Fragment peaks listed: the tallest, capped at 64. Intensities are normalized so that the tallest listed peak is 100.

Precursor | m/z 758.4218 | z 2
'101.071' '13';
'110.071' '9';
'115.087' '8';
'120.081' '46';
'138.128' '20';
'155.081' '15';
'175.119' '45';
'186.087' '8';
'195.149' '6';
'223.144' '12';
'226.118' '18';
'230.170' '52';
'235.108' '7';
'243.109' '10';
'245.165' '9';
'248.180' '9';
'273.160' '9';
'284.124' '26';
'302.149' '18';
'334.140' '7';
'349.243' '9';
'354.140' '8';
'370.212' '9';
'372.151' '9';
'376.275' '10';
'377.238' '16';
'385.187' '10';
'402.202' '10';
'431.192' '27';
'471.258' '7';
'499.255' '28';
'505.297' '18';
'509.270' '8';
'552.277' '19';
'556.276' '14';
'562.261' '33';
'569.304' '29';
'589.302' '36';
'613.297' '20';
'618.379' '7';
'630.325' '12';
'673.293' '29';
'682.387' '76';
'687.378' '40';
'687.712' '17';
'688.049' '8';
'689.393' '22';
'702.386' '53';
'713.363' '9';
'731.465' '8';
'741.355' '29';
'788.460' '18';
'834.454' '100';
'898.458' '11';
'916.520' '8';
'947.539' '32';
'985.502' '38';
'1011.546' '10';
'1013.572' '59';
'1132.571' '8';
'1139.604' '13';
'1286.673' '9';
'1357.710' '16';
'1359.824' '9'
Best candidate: [TMT6plex]-FQLTDIPPAER - 0.99
PTMs: a TMT 6/10/11-plex tag on the N-terminus
Chemical formula: C66[13C]4H111N16[15N]O20
Theoretical neutral mass: 1514.8296 Da
Precursor mass error: -0.4 ppm
Matched intensity: 38%
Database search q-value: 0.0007
Observed mass: 1514.829 Da
Stretches of unproven order: T4-D5, P7-E10
Marked peaks: 101.071 Q immonium; 120.081 F immonium; 175.119 y1; 230.170 whole tag; 349.243 a1; 377.238 b1; 505.297 b2; 552.277 y5-NH3; 569.304 y5; 618.379 b3; 682.387 y6; 834.454 b5; 898.458 y8; 947.539 b6; 1011.546 y9; 1139.604 y10

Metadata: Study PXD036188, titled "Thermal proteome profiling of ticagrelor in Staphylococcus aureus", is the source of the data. Taxonomy: Staphylococcus aureus. Sample conditions: tmt mix: ticagrelor doses and temperatures (2D thermal proteome profiling). The sample was digested using trypsin. The instrument was Q Exactive.